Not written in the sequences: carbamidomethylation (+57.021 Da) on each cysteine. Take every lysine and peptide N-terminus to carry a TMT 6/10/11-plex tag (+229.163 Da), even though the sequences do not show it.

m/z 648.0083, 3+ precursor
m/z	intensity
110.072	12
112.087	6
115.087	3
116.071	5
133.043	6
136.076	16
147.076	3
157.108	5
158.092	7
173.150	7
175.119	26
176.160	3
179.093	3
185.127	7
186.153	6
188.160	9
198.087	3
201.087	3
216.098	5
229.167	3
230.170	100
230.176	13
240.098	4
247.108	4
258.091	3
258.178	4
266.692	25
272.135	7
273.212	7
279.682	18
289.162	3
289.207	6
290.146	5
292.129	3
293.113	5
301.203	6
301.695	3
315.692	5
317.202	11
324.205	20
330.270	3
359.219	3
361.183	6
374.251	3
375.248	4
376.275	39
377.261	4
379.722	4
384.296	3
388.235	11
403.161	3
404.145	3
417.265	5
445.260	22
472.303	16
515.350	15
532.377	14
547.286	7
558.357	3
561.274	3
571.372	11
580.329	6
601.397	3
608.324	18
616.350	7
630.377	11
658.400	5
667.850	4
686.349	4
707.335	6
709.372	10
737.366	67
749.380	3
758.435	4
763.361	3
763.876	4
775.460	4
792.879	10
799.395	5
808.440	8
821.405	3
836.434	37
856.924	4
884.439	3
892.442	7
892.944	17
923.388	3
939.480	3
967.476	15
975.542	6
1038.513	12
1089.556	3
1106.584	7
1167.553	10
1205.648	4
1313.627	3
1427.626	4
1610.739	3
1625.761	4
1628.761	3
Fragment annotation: y1 +K at 376.275, y2 +R at 532.377, y2^2 at 266.692, y3^2 +N[Deamidated] at 324.205, y4 +Q at 775.460, y4^2 at 388.235, y6 +AE at 975.542, y7 +M at 1106.584, y8 +V at 1205.648, y9^2 +E at 667.850, y10^2 +Y at 749.380, b1 +S at 317.202, b2 +Q at 445.260, b3 +Y at 608.324, b4 +E at 737.366, b5 +V at 836.434, b6 +M at 967.476, b7 +A at 1038.513, b8 +E at 1167.553, y2-NH3 at 515.350, y2-NH3^2 at 258.178, y3-NH3 at 630.377, y3-NH3^2 at 315.692, y4-NH3 at 758.435, y4-NH3^2 at 379.722, y7-NH3 at 1089.556, a1 at 289.207, a2 at 417.265, a3 at 580.329, a4 at 709.372, a5 at 808.440, a6 at 939.480, AE internal at 201.087, N[Deamidated]R internal at 272.135, QY internal at 292.129, YE internal at 293.113, imm(R-NH3) at 112.087, imm(Y) at 136.076, intact tag at 230.170
Call: SQYEVMAEQN[Deamidated]RK
Confidence: high
PTMs: deamidation on N10 | Chemical formula: C77[13C]8H138N20[15N]2O27S | Calculated monoisotopic mass: 1941.0032 Da | Precursor error: -0.0 ppm | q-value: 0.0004 | Source protein: Keratin, type I cytoskeletal 19 (KRT19, P08727) | Residues: 254-265 | Protein's organism: Homo sapiens | Measured neutral mass: 1941.003 Da

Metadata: The sample is from Homo sapiens. Recorded for this sample: run type: fraction series; material: cells; fraction: 2. Proteolysis: trypsin. Acquisition details: instrument Q Exactive HF, fragmentation HCD.